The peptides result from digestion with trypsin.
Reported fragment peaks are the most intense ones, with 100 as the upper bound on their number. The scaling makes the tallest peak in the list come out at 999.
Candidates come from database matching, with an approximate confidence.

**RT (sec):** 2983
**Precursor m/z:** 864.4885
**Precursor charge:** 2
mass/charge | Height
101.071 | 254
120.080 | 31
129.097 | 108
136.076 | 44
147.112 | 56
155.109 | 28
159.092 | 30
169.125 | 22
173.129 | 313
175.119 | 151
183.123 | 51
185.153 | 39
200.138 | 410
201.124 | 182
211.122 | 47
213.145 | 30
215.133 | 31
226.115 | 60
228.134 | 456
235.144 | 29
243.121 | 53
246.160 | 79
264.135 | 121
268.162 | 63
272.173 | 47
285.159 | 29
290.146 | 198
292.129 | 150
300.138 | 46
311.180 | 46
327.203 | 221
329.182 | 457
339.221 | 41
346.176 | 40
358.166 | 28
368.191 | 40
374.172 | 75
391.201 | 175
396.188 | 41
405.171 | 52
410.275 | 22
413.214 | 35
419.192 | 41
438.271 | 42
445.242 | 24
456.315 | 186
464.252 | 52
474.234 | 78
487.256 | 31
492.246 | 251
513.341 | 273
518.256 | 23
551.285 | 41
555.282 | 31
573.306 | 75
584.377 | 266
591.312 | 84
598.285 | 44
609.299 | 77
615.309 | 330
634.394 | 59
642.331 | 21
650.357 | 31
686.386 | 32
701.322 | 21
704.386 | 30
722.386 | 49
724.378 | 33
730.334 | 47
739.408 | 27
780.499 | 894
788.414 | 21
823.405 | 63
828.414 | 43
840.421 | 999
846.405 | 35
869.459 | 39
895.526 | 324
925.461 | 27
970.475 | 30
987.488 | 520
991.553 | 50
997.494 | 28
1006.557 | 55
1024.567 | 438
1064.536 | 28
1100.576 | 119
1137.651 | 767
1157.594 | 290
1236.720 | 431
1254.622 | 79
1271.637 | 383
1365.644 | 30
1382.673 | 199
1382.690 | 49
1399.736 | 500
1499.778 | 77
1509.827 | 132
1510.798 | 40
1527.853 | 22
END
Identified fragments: {"y1+ +K": 147.112, "y4+ +PLV": 456.315, "y5+ +G": 513.341, "y6+ +A": 584.377, "y8+ +PV": 780.499, "y9+ +D": 895.526, "y10+ +E": 1024.567, "y11+ +L": 1137.651, "y12+ +V": 1236.720, "y14+ +QY": 1527.853, "b2+ +TV": 201.124, "b3+ +Q": 329.182, "b4+ +Y": 492.246, "b5+ +V": 591.312, "y10-H2O+": 1006.557, "y14-H2O+": 1509.827, "b4-H2O+": 474.234, "b5-H2O+": 573.306, "b6-H2O+": 686.386, "a2+": 173.129, "a4+": 464.252, "internal QY-CO": 264.135, "internal QY": 292.129, "internal VQY": 391.201, "immonium Q": 101.071, "immonium Y": 136.076}
Best candidate: TVQYVLEDPVAGPLVK - highly likely
Modifications: none
Formula: C80H130N18O24
Calculated mass: 1726.9505 Da
Error: +6.9 ppm
Share of listed intensity explained: 45%
Backbone bonds with an ion: 11 of 15
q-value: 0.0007
Stretches of unproven order: T1-V2, P9-V10, P13-V15
Probably co-isolated: NLVQNGLFPQPLDDR (2+), giving y1+ 175.119, b2+ 228.134, y2+ 290.146, b3+ 327.203, y3+ 405.171, y4+ 518.256, y5+ 615.309, b7+ 739.408, y7+ 840.421, y8+ 987.488, y9+ 1100.576, y10+ 1157.594, y11+ 1271.637